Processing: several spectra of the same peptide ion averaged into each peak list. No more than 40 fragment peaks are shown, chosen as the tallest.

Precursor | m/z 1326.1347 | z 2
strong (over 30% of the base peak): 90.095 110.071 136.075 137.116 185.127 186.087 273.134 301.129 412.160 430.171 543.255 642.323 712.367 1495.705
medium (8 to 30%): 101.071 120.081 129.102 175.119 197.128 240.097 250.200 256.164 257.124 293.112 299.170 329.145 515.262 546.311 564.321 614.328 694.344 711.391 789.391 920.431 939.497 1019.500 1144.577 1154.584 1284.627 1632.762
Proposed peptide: HYEIVFMVHPDQSEQVPGMIER[Label:13C(6)15N(4)] - 99%
Share of listed intensity explained: 70% | Backbone bonds with an ion: 11 of 21 | Protein's organism: Escherichia coli | Stretches of unproven order: H1-Y2, P10-E14, Q15-V16, P17-E21
Assignments: 185.127 [y1] | 712.367 [y6] | 939.497 [y8] | 1495.705 [y13] | 1632.762 [y14] | 301.129 [b2] | 430.171 [b3] | 543.255 [b4] | 642.323 [b5] | 789.391 [b6] | 920.431 [b7] | 1019.500 [b8] | 412.160 [b3-H2O] | 273.134 [a2] | 515.262 [a4] | 614.328 [a5] | 197.128 [internal VP] | 293.112 [internal YE] | 101.071 [immonium Q] | 110.071 [immonium H] | 120.081 [immonium F] | 136.075 [immonium Y]

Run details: Sample organism: Escherichia coli. The data were collected using HCD fragmentation.